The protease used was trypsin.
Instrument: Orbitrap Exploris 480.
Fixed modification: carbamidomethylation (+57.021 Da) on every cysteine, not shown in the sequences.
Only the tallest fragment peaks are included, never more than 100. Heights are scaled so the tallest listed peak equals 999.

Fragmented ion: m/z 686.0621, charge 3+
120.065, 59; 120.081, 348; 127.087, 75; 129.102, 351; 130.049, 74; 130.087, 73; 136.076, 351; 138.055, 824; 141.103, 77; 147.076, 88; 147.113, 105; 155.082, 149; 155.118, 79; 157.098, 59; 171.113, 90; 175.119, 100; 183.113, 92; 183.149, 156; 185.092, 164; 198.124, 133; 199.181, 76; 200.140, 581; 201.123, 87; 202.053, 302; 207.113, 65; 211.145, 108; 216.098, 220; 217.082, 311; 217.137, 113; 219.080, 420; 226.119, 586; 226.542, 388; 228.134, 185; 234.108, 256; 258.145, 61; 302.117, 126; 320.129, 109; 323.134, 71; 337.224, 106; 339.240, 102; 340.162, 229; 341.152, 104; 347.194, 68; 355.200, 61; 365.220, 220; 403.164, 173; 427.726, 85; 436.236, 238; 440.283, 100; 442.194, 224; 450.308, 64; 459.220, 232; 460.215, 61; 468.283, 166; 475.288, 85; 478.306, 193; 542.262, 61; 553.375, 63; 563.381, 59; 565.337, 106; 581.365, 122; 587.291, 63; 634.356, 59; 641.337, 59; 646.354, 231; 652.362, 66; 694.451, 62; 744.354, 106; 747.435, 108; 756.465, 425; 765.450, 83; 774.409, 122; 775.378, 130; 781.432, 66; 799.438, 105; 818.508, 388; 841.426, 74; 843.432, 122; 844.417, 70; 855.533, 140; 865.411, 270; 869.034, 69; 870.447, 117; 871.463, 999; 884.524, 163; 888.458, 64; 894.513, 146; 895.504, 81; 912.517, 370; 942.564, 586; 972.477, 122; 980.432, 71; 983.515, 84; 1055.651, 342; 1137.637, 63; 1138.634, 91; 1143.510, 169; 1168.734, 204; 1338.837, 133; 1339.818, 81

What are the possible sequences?
AM(ox)TTPSLGLLLSVAPIKAEK
Estimated confidence: almost certain, 99%

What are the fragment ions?
* 129.102 = y1-18
* 130.087 = y1-17
* 147.113 = y1
* 155.082 = b2-64
* 219.080 = b2
* 258.145 = y2-18
* 302.117 = b3-18
* 320.129 = b3
* 339.240 = int PIK
* 347.194 = y3
* 355.200 = int PSLG
* 403.164 = b4-18
* 468.283 = int PSLGL
* 475.288 = y4
* 581.365 = int PSLGLL
* 756.465 = y7
* 818.508 = y16^2+
* 855.533 = y8
* 869.034 = y17^2+
* 870.447 = b9-18
* 888.458 = b9
* 942.564 = y9
* 1055.651 = y10
* 1168.734 = y11
* 1338.837 = y13

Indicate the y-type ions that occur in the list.
y1, y3, y4, y7, y8, y9, y10, y11, y13, y16 and y17.

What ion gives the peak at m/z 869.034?
m/z 869.034 is due to y17^2+, that is, the last 17 residues (TPSLGLLLSVAPIKAEK), charge 2+.